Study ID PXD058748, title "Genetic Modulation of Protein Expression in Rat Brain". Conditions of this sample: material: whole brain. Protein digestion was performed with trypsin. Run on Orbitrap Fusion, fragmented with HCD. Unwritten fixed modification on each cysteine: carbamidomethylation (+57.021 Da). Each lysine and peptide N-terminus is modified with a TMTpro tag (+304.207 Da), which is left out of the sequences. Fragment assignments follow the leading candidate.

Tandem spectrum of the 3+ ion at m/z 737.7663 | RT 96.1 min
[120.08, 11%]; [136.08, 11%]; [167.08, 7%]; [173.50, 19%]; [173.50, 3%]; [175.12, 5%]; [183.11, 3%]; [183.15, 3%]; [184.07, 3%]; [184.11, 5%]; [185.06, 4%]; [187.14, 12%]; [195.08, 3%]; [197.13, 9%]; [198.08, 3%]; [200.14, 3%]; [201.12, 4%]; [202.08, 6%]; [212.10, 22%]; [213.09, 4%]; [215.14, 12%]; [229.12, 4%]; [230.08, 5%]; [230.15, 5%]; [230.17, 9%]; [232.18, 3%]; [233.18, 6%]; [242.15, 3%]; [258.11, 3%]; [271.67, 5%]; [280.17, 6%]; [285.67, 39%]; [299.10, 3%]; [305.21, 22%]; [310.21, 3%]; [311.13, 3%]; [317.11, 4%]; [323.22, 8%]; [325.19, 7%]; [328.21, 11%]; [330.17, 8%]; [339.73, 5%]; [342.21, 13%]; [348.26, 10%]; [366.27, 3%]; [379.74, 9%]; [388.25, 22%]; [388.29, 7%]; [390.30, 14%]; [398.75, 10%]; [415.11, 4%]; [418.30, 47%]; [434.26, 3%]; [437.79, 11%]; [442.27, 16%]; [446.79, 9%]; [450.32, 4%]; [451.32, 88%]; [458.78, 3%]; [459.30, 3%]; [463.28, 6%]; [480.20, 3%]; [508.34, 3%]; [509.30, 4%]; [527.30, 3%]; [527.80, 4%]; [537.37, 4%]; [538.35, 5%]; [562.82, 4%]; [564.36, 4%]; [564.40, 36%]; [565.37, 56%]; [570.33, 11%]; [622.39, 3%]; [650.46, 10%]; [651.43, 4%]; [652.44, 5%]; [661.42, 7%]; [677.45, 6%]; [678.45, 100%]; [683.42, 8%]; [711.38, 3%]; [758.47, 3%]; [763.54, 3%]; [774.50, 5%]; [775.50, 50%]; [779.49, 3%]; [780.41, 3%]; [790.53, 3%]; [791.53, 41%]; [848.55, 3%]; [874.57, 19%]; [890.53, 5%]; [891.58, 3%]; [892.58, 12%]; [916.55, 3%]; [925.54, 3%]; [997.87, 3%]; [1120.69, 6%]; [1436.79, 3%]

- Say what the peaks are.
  {"120.08": "imm F", "184.07": "int. NS-H2O", "184.11": "int. PN-CO", "187.14": "int. IT-CO", "197.13": "int. IT-H2O", "201.12": "int. LD-CO", "202.08": "int. NS", "212.10": "int. PN", "213.09": "int. DP", "215.14": "int. IT", "229.12": "int. LD", "230.08": "int. DN", "299.10": "int. DNS-H2O", "305.21": "cleaved tag", "317.11": "int. DNS", "325.19": "int. PNL", "330.17": "int. TLD", "339.73": "y3++", "379.74": "y4-NH3++", "388.25": "y4++", "390.30": "a1", "418.30": "b1", "451.32": "y1", "537.37": "a2", "564.40": "y2", "565.37": "b2", "650.46": "a3", "661.42": "y3-NH3", "678.45": "b3", "758.47": "y4-NH3", "763.54": "a4", "775.50": "y4", "791.53": "b4", "874.57": "b5-H2O", "890.53": "y5", "892.58": "b5", "1120.69": "b7", "1436.79": "b10"}

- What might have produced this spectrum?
  IFLITLDNSDPNLK [high, 99%]

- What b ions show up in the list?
  b1, b2, b3, b4, b5, b7 and b10.

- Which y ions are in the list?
  y1, y2, y3, y4 and y5.